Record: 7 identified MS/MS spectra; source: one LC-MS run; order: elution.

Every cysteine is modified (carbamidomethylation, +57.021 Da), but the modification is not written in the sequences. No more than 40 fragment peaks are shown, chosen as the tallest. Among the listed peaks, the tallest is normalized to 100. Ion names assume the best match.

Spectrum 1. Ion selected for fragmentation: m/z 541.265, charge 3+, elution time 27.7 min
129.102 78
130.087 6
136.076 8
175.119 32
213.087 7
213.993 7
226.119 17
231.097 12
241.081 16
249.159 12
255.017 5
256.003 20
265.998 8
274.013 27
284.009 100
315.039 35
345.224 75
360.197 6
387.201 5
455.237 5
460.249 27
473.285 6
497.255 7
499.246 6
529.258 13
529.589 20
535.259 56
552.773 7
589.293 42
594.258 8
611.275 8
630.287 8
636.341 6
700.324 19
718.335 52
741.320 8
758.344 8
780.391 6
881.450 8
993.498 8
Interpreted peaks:
175.119: y1
231.097: a2
241.081: b2-18
345.224: y3
455.237: y11^3
460.249: y4
497.255: y8^2
535.259: precursor-18^3
552.773: y9-17^2
589.293: y5
611.275: b5-18
700.324: y6-18
718.335: y6
758.344: b6-18
993.498: y8
Proposed sequence: EENKQFKEEDGLR
Estimated confidence: 99%

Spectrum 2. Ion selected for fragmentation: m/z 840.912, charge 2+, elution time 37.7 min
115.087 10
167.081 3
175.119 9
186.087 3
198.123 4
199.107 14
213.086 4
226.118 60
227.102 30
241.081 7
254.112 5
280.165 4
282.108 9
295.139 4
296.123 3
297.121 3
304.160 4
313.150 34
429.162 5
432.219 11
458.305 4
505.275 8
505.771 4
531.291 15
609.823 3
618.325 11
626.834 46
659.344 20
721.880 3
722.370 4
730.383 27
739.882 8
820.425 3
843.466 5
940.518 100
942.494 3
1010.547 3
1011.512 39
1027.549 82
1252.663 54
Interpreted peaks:
175.119: y1
198.123: int(PQ-28)
199.107: int(PQ(deam)-28)
226.118: int(PQ)
227.102: int(PQ(deam))
282.108: b3-18
295.139: int(PQS-18)
304.160: y2
313.150: int(PQS)
429.162: b4
432.219: y3
505.275: y9-18^2
505.771: y9-17^2
531.291: y4
618.325: y11-17^2
626.834: y11^2
659.344: y5
730.383: y6
739.882: y13^2
843.466: y7
940.518: y8
1027.549: y9
1252.663: y11
Proposed sequence: DSPQ(deam)PQSPLAQVQER
Estimated confidence: 99%

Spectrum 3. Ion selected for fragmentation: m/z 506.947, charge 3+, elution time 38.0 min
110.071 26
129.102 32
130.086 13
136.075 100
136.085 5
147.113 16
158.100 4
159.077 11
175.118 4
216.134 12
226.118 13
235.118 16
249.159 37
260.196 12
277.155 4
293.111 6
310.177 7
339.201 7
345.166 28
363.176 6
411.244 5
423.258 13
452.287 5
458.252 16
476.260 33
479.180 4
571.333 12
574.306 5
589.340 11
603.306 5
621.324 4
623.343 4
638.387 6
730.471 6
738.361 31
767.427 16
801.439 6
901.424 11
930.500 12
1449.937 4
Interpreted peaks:
110.071: Imm-H
129.102: y1-18
130.086: y1-17
136.075: Imm-Y
147.113: y1
216.134: int(SK)
226.118: int(PQ)
235.118: b2
249.159: int(LY-28)
277.155: int(LY)
293.111: int(YE)
310.177: y2
339.201: int(PQL)
345.166: b3-18
363.176: b3
423.258: y3
452.287: int(PQLL)
458.252: b4-18
476.260: b4
571.333: b5-18
589.340: b5
638.387: y5
767.427: y6
930.500: y7
Proposed sequence: HPQLLYESKLYK
Estimated confidence: 99%

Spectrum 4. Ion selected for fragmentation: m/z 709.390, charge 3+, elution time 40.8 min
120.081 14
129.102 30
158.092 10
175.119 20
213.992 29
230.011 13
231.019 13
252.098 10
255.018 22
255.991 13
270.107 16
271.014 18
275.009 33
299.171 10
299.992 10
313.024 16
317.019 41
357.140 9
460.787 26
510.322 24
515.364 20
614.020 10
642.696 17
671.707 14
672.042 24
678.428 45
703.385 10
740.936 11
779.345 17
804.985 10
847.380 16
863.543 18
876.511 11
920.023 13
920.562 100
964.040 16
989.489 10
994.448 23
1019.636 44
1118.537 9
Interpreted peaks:
120.081: Imm-F
158.092: y1-17
175.119: y1
270.107: b3-18
357.140: b4-18
460.787: y8^2
510.322: y9^2
515.364: y4
642.696: y18^3
671.707: y19^3
672.042: y19^3 isotope
678.428: y5
703.385: precursor-18^3
847.380: b9
863.543: y7
876.511: y16^2
920.023: y17^2
920.562: y8
994.448: b10
1019.636: y9
Proposed sequence: (ac)-ASSSGSKAEFIVGGKYKLVR
Estimated confidence: 99%

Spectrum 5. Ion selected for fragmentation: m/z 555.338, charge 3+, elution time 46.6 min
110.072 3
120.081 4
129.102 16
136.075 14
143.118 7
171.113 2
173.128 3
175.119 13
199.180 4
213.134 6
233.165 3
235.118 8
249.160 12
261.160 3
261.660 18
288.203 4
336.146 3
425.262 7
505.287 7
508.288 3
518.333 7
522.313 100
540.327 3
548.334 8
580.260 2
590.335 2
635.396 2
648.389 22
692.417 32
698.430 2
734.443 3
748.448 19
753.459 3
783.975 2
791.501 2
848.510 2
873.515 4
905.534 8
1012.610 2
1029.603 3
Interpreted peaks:
110.072: Imm-H
136.075: Imm-Y
143.118: int(GI-28)
171.113: int(GI)
175.119: y1
213.134: y3^2
235.118: int(PH)
249.160: a2
261.660: y4^2
288.203: y2
425.262: y3
505.287: y4-17
518.333: b4
522.313: y4
635.396: y5
692.417: y6
848.510: y8
873.515: b8
905.534: y9
1029.603: b10
Proposed sequence: LYKILQGGVGIPHIR
Estimated confidence: 99%

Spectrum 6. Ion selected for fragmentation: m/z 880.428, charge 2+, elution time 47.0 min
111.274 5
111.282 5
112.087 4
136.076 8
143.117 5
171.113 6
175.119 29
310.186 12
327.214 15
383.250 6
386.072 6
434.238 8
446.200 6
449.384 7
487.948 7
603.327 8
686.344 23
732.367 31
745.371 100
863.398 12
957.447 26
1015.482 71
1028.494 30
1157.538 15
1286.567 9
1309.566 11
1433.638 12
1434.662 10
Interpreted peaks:
112.087: Imm-R-17
136.076: Imm-Y
143.117: a2
171.113: b2
175.119: y1
310.186: b3-17
327.214: b3
434.238: y3-17
603.327: b5
732.367: b6
745.371: y5
957.447: y7
1015.482: b9
1028.494: y8
1157.538: y9
1286.567: y10
1433.638: y11
Proposed sequence: GLRFEEAPDYMYLR
Estimated confidence: 99%

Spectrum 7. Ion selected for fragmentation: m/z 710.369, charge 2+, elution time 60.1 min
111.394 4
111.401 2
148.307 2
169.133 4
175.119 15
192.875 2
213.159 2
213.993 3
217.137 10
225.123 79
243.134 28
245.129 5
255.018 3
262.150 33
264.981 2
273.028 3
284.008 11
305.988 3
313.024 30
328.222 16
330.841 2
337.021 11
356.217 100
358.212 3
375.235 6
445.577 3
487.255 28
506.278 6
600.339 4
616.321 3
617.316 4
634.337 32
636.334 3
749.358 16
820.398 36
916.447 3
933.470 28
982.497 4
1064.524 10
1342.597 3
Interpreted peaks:
175.119: y1
213.159: int(VL)
225.123: b2-18
243.134: b2
262.150: y2
328.222: a3
356.217: b3
358.212: y3-17
375.235: y3
487.255: b4
506.278: y4
600.339: b5
616.321: y5-18
634.337: y5
749.358: y6
820.398: y7
916.447: y8-17
933.470: y8
1064.524: y9
Proposed sequence: (ac)-TVLMLADQMISR
Estimated confidence: 99%

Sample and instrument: Sampled organism(s): Homo sapiens. Proteins were digested with trypsin. Fragmentation used: HCD.